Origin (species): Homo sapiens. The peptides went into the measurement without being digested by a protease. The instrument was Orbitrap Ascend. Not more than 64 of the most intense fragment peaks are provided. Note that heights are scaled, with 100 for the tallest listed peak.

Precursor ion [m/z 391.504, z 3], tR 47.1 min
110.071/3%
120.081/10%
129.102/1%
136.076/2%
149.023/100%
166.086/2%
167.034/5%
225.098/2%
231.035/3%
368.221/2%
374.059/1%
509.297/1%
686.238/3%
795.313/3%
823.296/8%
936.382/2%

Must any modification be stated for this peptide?
No, nothing to report.

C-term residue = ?
F, that is, phenylalanine.

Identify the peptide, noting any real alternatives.
SHDSGSDHLAF (99%)

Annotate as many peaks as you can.
166.09 (y1), 225.10 (b2), 686.24 (b7), 823.30 (b8), 936.38 (b9), 110.07 (immonium H), 120.08 (immonium F)

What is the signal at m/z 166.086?
m/z 166.086 is labelled y1, which refers to the last residue (F), charge 1+.